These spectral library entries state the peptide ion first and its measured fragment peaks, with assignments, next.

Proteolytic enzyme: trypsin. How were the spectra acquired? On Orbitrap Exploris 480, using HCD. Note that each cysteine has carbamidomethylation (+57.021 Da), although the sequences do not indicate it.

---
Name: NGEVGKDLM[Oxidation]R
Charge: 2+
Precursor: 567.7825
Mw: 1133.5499
x: [535.784, 735.382, 301.114, 160.079, 104.053, 172.071, 559.271, 205.100, 901.318, 834.453, 307.143, 837.322, 671.385, 550.270, 527.273, 885.326, 249.090, 773.259, 129.102, 510.760, 233.095, 417.729, 757.269, 770.452, 102.055, 821.326, 147.113, 938.374, 1002.367, 527.768, 221.096, 709.260, 175.119, 272.107, 110.071, 501.688, 558.793, 550.764, 478.761, 422.170, 482.247, 435.239, 693.266, 290.119, 284.088, 473.244, 157.097, 828.305, 887.317, 129.065, 159.078, 112.076, 844.302, 400.181, 252.109, 518.264, 526.206, 549.242, 996.362, 986.376, 515.754, 678.360, 130.086, 423.160]
intensity: [1.00, 0.53, 0.46, 0.36, 0.35, 0.33, 0.33, 0.31, 0.28, 0.28, 0.28, 0.27, 0.23, 0.23, 0.22, 0.21, 0.19, 0.19, 0.19, 0.18, 0.18, 0.17, 0.16, 0.16, 0.14, 0.12, 0.12, 0.11, 0.11, 0.10, 0.10, 0.10, 0.10, 0.10, 0.09, 0.09, 0.09, 0.08, 0.08, 0.08, 0.08, 0.08, 0.08, 0.07, 0.07, 0.07, 0.07, 0.07, 0.07, 0.07, 0.07, 0.07, 0.06, 0.06, 0.06, 0.06, 0.06, 0.06, 0.06, 0.05, 0.05, 0.05, 0.05, 0.05]
assignment: ["prec-CH4SO 2+", "y6", "b3", null, "imm. M", "b2", "prec-NH3 2+", null, null, "y7", null, null, "y6-CH4SO", "y4", null, null, null, null, null, "y9 2+", null, "y7 2+", null, "y7-CH4SO", "imm. E", null, null, null, null, null, null, null, "y1", null, null, null, null, null, "y9-CH4SO 2+", null, "y8 2+", "y3", null, null, "b3-NH3", "y8-H2O 2+", null, null, null, null, null, null, null, "b4", null, null, null, null, null, null, null, "y5", null, null]
Est. probability: 0.99

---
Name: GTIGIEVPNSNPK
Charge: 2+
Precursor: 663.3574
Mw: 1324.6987
x: [656.336, 884.447, 1054.553, 755.403, 129.102, 191.085, 329.181, 219.080, 896.447, 1027.563, 110.071, 968.456, 254.150, 895.446, 897.379, 244.129, 311.170, 298.098, 997.529, 1098.506, 244.165, 136.076, 825.409, 869.436, 725.419, 120.081, 226.118, 711.368, 824.409, 1199.553, 677.339, 147.113, 316.114, 234.145, 894.415, 173.128, 187.144, 529.272, 175.119, 1112.465, 646.318, 424.256, 548.305, 228.134, 645.330, 1187.625, 1097.495, 413.177, 127.087, 641.994, 984.461, 185.165, 414.274, 654.337, 171.113, 967.453, 155.079, 676.336, 297.155, 159.077, 300.155, 737.353, 315.167, 1026.567]
intensity: [1.00, 0.83, 0.59, 0.39, 0.32, 0.32, 0.31, 0.26, 0.25, 0.24, 0.23, 0.22, 0.21, 0.21, 0.20, 0.19, 0.18, 0.17, 0.17, 0.17, 0.17, 0.16, 0.16, 0.15, 0.15, 0.15, 0.14, 0.14, 0.13, 0.13, 0.12, 0.12, 0.12, 0.12, 0.12, 0.12, 0.12, 0.12, 0.12, 0.11, 0.11, 0.11, 0.11, 0.11, 0.11, 0.11, 0.11, 0.11, 0.11, 0.10, 0.10, 0.10, 0.10, 0.10, 0.10, 0.09, 0.09, 0.09, 0.09, 0.09, 0.08, 0.08, 0.08, 0.08]
assignment: ["y6", "y8", "y10", "y7", "y1-H2O", null, "b4", null, null, null, null, null, "b3-H2O", null, null, null, "b4-H2O", null, "y9", null, "y2", null, null, null, null, null, null, null, null, null, null, "y1", null, null, null, null, null, null, null, null, null, "b5-H2O", null, null, null, null, null, "internal-PNSN", null, null, null, null, null, null, null, null, null, null, null, "b2", "internal-GIE", null, null, null]
Est. probability: 0.99

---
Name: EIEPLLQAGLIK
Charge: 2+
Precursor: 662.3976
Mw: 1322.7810
x: [952.619, 215.139, 476.813, 742.482, 197.128, 120.081, 102.055, 243.134, 629.399, 1081.662, 183.149, 225.123, 211.144, 501.340, 191.118, 816.417, 147.113, 855.566, 129.102, 387.133, 1030.552, 219.112, 136.075, 201.124, 430.304, 693.428, 372.183, 832.436, 451.216, 324.228, 267.149, 404.197, 227.102, 173.128, 929.504, 354.166, 896.432, 806.521, 175.119, 199.180, 260.196, 612.377, 130.086, 110.071, 129.066, 314.209, 1166.673, 1237.710, 101.071, 452.289, 295.146, 276.100, 515.190, 774.384, 294.181, 1063.667, 200.138, 571.391, 209.092, 895.434, 404.153, 242.150, 105.848, 407.265]
intensity: [1.00, 0.69, 0.48, 0.38, 0.32, 0.31, 0.31, 0.31, 0.27, 0.23, 0.23, 0.20, 0.18, 0.18, 0.17, 0.17, 0.15, 0.14, 0.12, 0.10, 0.09, 0.09, 0.09, 0.09, 0.08, 0.08, 0.08, 0.08, 0.07, 0.07, 0.07, 0.07, 0.07, 0.07, 0.07, 0.07, 0.07, 0.06, 0.06, 0.06, 0.06, 0.06, 0.06, 0.06, 0.06, 0.06, 0.06, 0.06, 0.05, 0.05, 0.05, 0.05, 0.05, 0.05, 0.05, 0.05, 0.04, 0.04, 0.04, 0.04, 0.04, 0.04, 0.04, 0.04]
assignment: ["y9", "a2", "y9 2+", "y7", null, null, "a1", "b2", "y6", "y10", "internal-PL-CO", "b2-H2O", "internal-PL", "y5", null, null, "y1", "y8", "y1-H2O", null, null, null, null, null, "y4", null, null, null, "b4-H2O", "internal-PLL", null, null, "internal-EP", null, null, "b3-H2O", null, null, null, null, "y2", "y6-NH3", "y1-NH3", null, "internal-AG", null, null, null, "imm. Q", "internal-PLLQ", null, null, null, null, null, null, null, null, "internal-EP-H2O", null, null, "internal-LQ", null, null]
Est. probability: 0.99

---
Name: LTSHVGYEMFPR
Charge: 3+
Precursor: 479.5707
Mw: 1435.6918
x: [576.335, 136.076, 384.559, 746.441, 632.877, 110.071, 802.982, 899.407, 175.119, 159.113, 689.419, 101.071, 251.150, 129.102, 223.155, 550.281, 120.081, 452.255, 463.780, 527.809, 228.134, 216.098, 998.476, 102.055, 199.180, 419.239, 272.171, 567.822, 187.108, 181.097, 173.128, 903.504, 628.836, 572.343, 341.218, 104.053, 731.404, 741.438, 215.138, 197.128, 724.413, 633.308, 573.323, 225.098, 662.311, 326.143, 394.709, 568.264, 655.380, 411.237, 679.321, 147.113, 105.066, 723.417, 771.494, 451.267, 200.139, 115.086, 339.165, 567.336, 196.144, 187.143, 519.295, 577.298]
intensity: [1.00, 0.26, 0.20, 0.18, 0.16, 0.14, 0.14, 0.12, 0.12, 0.10, 0.09, 0.09, 0.09, 0.09, 0.09, 0.08, 0.08, 0.08, 0.08, 0.07, 0.07, 0.07, 0.07, 0.07, 0.06, 0.06, 0.06, 0.06, 0.05, 0.05, 0.05, 0.05, 0.05, 0.05, 0.05, 0.05, 0.05, 0.05, 0.04, 0.04, 0.04, 0.04, 0.04, 0.04, 0.04, 0.04, 0.04, 0.04, 0.04, 0.04, 0.04, 0.04, 0.04, 0.04, 0.04, 0.03, 0.03, 0.03, 0.03, 0.03, 0.03, 0.03, 0.03, 0.03]
assignment: [null, "imm. Y", null, null, null, "imm. H", null, "y7", "y1", null, null, null, null, null, null, "y4", "imm. F", null, null, null, null, null, "y8", "imm. E", null, "y3", "y2", null, null, null, null, null, null, null, null, "imm. M", null, null, "b2", "b2-H2O", null, null, null, null, "y11 2+", "internal-TSH", null, null, null, null, "y5", null, null, null, null, null, null, null, null, null, null, "a2", null, null]
Est. probability: 0.99

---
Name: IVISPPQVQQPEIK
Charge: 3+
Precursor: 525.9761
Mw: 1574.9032
x: [185.165, 582.324, 607.318, 213.160, 120.081, 545.306, 764.440, 136.076, 207.113, 854.434, 601.379, 173.129, 233.166, 129.102, 486.293, 791.431, 330.166, 720.409, 817.467, 217.082, 678.352, 199.180, 169.134, 704.383, 591.300, 200.139, 201.123, 175.120, 147.113, 261.159, 742.411, 228.134, 427.722, 213.087, 235.108, 476.284, 412.210, 823.420, 841.471, 630.989, 851.469, 1014.434, 850.459, 1089.603, 833.490, 101.071, 323.170, 363.197, 832.415, 952.521, 725.381, 260.196, 849.451, 227.175, 130.086, 363.873, 439.267, 102.055, 597.328, 877.522, 197.128, 938.500, 1066.591, 104.053]
intensity: [1.00, 0.54, 0.53, 0.41, 0.40, 0.35, 0.35, 0.30, 0.29, 0.29, 0.27, 0.27, 0.26, 0.26, 0.26, 0.25, 0.24, 0.24, 0.23, 0.23, 0.23, 0.23, 0.21, 0.21, 0.21, 0.21, 0.20, 0.19, 0.19, 0.19, 0.19, 0.18, 0.18, 0.17, 0.17, 0.17, 0.16, 0.15, 0.15, 0.14, 0.14, 0.14, 0.13, 0.13, 0.13, 0.13, 0.12, 0.12, 0.12, 0.12, 0.12, 0.11, 0.11, 0.11, 0.11, 0.11, 0.11, 0.10, 0.10, 0.10, 0.10, 0.10, 0.10, 0.10]
assignment: ["a2", "y10 2+", null, "b2", null, null, null, null, null, null, null, null, null, "y1-H2O", "y4", null, null, null, null, null, "internal-PPQVQQ", null, null, null, null, null, null, null, "y1", null, "y6", null, null, null, null, null, null, null, "y7", null, null, null, null, null, null, "imm. Q", "internal-PPQ", "y6-NH3 2+", null, "y8-NH3", "y6-NH3", "y2", null, null, "y1-NH3", null, null, "imm. E", "y5-NH3", null, null, null, "y9", null]
Est. probability: 0.99